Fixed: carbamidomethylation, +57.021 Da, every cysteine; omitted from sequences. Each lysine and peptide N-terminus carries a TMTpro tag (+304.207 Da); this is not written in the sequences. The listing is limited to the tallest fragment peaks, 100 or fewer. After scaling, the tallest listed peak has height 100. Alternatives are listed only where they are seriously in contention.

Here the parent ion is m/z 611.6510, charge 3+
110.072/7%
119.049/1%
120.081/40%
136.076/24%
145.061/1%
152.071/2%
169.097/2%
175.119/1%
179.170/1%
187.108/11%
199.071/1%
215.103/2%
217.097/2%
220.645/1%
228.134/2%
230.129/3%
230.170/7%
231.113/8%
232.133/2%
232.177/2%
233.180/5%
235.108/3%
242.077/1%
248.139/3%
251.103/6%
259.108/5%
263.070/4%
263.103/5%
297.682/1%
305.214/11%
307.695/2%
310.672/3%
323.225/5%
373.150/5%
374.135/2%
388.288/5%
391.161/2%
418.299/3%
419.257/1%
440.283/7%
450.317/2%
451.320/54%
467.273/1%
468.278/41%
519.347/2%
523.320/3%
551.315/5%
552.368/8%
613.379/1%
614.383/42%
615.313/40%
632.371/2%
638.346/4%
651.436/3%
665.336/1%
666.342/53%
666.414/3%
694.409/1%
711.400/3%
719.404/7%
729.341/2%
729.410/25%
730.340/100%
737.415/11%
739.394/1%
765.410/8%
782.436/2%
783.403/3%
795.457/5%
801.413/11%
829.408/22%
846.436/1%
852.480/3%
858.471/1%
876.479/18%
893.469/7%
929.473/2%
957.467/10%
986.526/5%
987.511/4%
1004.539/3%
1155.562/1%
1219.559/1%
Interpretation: YM[+15.9949]DVQFDYK
P(correct): 99%
Other candidates: nothing close
Calculated mass: 1831.9312 Da; Cleavages seen: 8 of 8; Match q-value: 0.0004
Peak annotations: {"imm F": 120.081, "imm Y": 136.076, "internal DV-CO": 187.108, "internal DV": 215.103, "internal VQ": 228.134, "internal FD-CO": 235.108, "internal M[+15.9949]D": 263.070, "internal FD": 263.103, "cleaved tag": 305.214, "y2(2+)": 307.695, "internal QFD": 391.161, "a1": 440.283, "y1": 451.320, "b1": 468.278, "b2-CH4SO": 551.315, "y2": 614.383, "b2": 615.313, "b3-CH4SO": 666.342, "y3-H2O": 711.400, "y3": 729.410, "b3": 730.340, "b4-CH4SO": 765.410, "a4": 801.413, "b4": 829.408, "y4-H2O": 858.471, "y4": 876.479, "b5-CH4SO": 893.469, "a5": 929.473, "b5": 957.467, "y5-H2O": 986.526, "y5-NH3": 987.511, "y5": 1004.539, "b7-CH4SO": 1155.562, "b7": 1219.559}

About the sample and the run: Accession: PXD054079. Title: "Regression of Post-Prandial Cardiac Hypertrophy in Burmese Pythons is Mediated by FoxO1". Biological source: Python bivittatus. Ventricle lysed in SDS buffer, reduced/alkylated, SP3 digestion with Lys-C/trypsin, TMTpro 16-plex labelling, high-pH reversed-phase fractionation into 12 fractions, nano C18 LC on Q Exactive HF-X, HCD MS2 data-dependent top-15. Sample details: material: heart ventricle tissue; mixed: pooled feeding timepoints (TMT multiplex). Peptides were generated by digestion with trypsin. Tandem mass spectra were obtained on Q Exactive HF-X. Peaks come from MaxQuant's processed lists, in which most multiply charged fragments are given as 1+.